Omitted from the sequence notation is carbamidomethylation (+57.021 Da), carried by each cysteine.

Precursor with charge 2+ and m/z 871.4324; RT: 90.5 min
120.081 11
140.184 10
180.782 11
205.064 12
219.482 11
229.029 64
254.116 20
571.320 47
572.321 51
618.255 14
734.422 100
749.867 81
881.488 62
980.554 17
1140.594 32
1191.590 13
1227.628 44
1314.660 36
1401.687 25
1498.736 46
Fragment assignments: {"y6": 734.422, "y7 +F": 881.488, "y8 +V": 980.554, "y9 +C": 1140.594, "y10 +S": 1227.628, "y11 +S": 1314.660, "y12 +S": 1401.687, "y13 +P": 1498.736, "y13^2": 749.867, "internal PSSSCV": 618.255, "Imm-F": 120.081}
Rank 1: SGVPSSSCVFPTFTLR - 99%
Calculated mass: 1740.8505 Da | Precursor error: -0.1 ppm | Matched intensity: 66% | Protein: Rho GTPase-activating protein 39 (ARHGAP39, Q9C0H5) | Protein positions: 671-686 | Species: Homo sapiens

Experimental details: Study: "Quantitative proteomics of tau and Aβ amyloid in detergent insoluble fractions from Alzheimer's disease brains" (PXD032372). The sample analysed here came from Homo sapiens. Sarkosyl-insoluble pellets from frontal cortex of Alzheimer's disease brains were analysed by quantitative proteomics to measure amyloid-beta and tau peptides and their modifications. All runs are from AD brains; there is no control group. Sample conditions: material: frontal cortex; clinical group: Alzheimer's disease. Proteins were digested with trypsin. Acquired on Orbitrap Eclipse with HCD.